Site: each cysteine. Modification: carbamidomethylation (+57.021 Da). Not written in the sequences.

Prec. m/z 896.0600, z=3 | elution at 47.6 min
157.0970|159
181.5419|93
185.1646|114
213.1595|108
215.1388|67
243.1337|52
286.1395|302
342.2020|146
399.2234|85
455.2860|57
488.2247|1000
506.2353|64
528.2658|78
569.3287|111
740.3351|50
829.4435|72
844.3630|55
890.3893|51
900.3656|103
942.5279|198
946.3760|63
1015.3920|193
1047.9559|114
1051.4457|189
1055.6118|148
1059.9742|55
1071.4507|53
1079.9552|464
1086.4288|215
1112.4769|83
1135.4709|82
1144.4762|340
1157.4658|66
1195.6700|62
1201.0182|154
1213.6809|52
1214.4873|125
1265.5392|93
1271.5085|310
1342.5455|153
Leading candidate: GVEIEGPLSTETNW(ox)DIAHMISGFE + a calcium ion in place of two protons (+37.947 Da) (site open)
P(correct): 25%
Competing matches: GVEIEGPLSTETNWDIAHM(ox)ISGFE + a calcium ion in place of two protons (+37.947 Da) (site open) (15%)
Positional isomers that this scan does not fully resolve.
Precursor neutral mass: 2685.158 Da
Explained peaks for the leading candidate:
y19++ 1079.9552
y20++ 1144.4762
b3 286.1395
y18++ 1051.4457
b2 157.0970
y21++ 1201.0182
internal VEI 342.2020
y22++ 1265.5392
b4 399.2234
y20-H2O++ 1135.4709
b5 528.2658
y10 1157.4658
y16++ 946.3760
y19-NH3++ 1071.4507
prec-NH3+++ 890.3893

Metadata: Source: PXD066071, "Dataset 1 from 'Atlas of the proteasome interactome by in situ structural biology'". Source species: Homo sapiens. Cells crosslinked with SDA and UV, streptavidin pull-down, TEV elution, digestion; peptides fractionated by size exclusion (Superdex 30) then SCX; Orbitrap Eclipse, BoxCar acquisition, optional FAIMS. Sample conditions: treatment: in situ SDA crosslinking with UV; fraction: SEC fraction 5. The protease used was trypsin. What were the spectra measured on? Orbitrap Eclipse.